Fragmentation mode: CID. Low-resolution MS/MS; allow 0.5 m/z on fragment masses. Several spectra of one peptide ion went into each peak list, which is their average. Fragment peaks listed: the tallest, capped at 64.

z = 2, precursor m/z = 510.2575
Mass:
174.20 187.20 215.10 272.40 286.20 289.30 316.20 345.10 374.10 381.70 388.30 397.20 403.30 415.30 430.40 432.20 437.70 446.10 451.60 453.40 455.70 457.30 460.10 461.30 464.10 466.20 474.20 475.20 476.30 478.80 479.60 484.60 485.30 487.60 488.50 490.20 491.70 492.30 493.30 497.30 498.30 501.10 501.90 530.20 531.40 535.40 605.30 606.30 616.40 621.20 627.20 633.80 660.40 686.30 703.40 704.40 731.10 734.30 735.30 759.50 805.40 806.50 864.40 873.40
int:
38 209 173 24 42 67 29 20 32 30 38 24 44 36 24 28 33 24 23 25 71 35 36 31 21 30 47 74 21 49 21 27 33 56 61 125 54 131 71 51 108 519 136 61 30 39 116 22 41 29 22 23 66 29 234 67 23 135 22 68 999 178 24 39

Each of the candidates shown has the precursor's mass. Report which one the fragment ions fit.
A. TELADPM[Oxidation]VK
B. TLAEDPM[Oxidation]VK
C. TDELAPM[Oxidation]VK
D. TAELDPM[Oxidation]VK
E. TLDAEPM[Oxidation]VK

Choice B, TLAEDPM[Oxidation]VK. b and y ions matched: 7 for A, 12 for B, 5 for C, 7 for D and 8 for E.

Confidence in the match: almost certain, 99%
Interpreted peaks:
a2 187.20
b2 215.10
b3 286.20
b4-H2O 397.20
b4 415.30
y4 490.20
precursor-H2O 2+ 501.10
b5 530.20
y5 605.30
y5 iso1 606.30
b6 627.20
y6 734.30
y6 iso1 735.30
y7 805.40
y7 iso1 806.50
b8 873.40